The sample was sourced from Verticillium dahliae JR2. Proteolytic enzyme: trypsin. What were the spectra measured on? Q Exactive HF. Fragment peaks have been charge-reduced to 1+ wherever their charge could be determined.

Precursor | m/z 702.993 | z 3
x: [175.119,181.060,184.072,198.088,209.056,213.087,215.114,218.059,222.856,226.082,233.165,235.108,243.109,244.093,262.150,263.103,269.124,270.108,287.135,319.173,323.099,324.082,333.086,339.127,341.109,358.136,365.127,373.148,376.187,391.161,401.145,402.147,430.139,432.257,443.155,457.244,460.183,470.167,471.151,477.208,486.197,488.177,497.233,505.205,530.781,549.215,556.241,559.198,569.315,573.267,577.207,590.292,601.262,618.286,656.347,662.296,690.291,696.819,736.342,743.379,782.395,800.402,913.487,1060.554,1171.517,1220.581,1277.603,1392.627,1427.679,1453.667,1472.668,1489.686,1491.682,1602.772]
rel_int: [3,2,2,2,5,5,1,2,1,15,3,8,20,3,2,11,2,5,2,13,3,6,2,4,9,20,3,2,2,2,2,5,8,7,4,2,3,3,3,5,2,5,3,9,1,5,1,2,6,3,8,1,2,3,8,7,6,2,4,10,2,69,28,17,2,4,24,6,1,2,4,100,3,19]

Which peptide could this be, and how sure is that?
- NQDFLPN(+0.98)GC(+57.02)FIGSSHLGSR (almost certain)

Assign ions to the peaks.
y1	175.119
y2	262.150
y3	319.173
y4	432.257
y5	569.315
y6	656.347
y7	743.379
y8	800.402
y9	913.487
y9^2+	457.244
y10	1060.554
y10^2+	530.781
y11	1220.581
y12	1277.603
y13	1392.627
y13^2+	696.819
y14	1489.686
y15	1602.772
b2	243.109
b3	358.136
b4	505.205
b5	618.286
y8-H2O	782.395
y14-NH3	1472.668
y14-H2O^2+	736.342
b2-NH3	226.082
b3-NH3	341.109
b4-NH3	488.177
b5-NH3	601.262
a2	215.114
a4	477.208
a5	590.292
internal PN(+0.98)	213.087
internal GC(+57.02)	218.059
internal DF-CO	235.108
internal QD	244.093
internal DF	263.103
internal PN(+0.98)G	270.108
internal N(+0.98)GC(+57.02)	333.086
internal GC(+57.02)F	365.127
internal DFL	376.187
internal QDF	391.161
internal PN(+0.98)GC(+57.02)	430.139
internal PN(+0.98)GC(+57.02)F	577.207
internal PN(+0.98)GC(+57.02)FI	690.291

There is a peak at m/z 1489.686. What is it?
The signal at m/z 1489.686 is annotated y14: the last 14 residues (PNGCFIGSSHLGSR), charge 1+.

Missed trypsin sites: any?
The peptide contains none.

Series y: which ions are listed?
y1, y2, y3, y4, y5, y6, y7, y8, y9, y10, y11, y12, y13, y14 and y15.